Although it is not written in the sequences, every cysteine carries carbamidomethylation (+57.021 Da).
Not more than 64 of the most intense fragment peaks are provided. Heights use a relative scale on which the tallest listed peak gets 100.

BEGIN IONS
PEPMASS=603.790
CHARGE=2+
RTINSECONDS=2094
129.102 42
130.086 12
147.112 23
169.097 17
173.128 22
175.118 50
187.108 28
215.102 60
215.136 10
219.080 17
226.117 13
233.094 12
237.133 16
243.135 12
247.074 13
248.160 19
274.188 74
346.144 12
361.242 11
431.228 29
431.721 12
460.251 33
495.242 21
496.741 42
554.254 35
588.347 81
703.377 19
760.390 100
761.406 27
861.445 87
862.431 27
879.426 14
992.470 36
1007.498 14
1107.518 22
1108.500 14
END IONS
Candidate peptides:
1. VDMTGDKGEVR (99%)
Theoretical neutral mass: 1205.5710 Da | Intensity explained: 70% | Cleavages seen: 9 of 10 | Species: Rattus norvegicus | Neutral mass: 1205.565 Da
Peak labels:
760.390 → y7+
861.445 → y8+
588.347 → y5+
274.188 → y2+
215.102 → b2+
175.118 → y1+
496.741 → y9++
992.470 → y9+
554.254 → y10++
460.251 → y4+
431.228 → y8++
187.108 → a2+
1107.518 → y10+
703.377 → y6+
219.080 → internal DM-CO
247.074 → internal DM
233.094 → internal MT
346.144 → b3+

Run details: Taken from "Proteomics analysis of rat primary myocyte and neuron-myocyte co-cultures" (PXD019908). The sample was sourced from Rattus norvegicus. Protease for the digest: trypsin. Source instrument: Q Exactive.